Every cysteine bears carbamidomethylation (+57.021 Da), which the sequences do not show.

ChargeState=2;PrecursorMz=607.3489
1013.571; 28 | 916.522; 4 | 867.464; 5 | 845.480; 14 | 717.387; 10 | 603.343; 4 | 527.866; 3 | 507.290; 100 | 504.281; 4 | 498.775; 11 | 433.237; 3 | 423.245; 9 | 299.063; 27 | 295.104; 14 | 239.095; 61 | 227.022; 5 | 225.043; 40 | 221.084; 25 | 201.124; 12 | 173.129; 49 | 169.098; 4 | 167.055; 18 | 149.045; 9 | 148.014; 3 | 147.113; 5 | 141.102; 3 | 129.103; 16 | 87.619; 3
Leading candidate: TVPAKNVASAQK (99%)
Mods: none
Elemental formula: C52H92N16O17
Calculated monoisotopic mass: 1212.6826 Da
Precursor mass error: +0.5 ppm
Share of listed intensity explained: 56%
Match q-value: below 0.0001
Neutral mass: 1212.683 Da
Matched peaks:
1013.571; 28 (y10) | 916.522; 4 (y9) | 867.464; 5 (none) | 845.480; 14 (y8) | 717.387; 10 (y7) | 603.343; 4 (y6) | 527.866; 3 (none) | 507.290; 100 (y10^2) | 504.281; 4 (y5) | 498.775; 11 (y10-NH3^2) | 433.237; 3 (y4) | 423.245; 9 (y8^2) | 299.063; 27 (none) | 295.104; 14 (none) | 239.095; 61 (none) | 227.022; 5 (none) | 225.043; 40 (none) | 221.084; 25 (none) | 201.124; 12 (b2) | 173.129; 49 (a2) | 169.098; 4 (internal PA) | 167.055; 18 (none) | 149.045; 9 (none) | 148.014; 3 (none) | 147.113; 5 (y1) | 141.102; 3 (internal PA-CO) | 129.103; 16 (y1-H2O) | 87.619; 3 (none)

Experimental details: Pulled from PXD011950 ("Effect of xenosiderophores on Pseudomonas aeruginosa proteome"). The sample was obtained from Pseudomonas aeruginosa PAO1. Experimental condition: strain: PAO1; material: cell lysate; medium: iron-starvation medium. Digest: trypsin. The mass spectrometer was Q Exactive.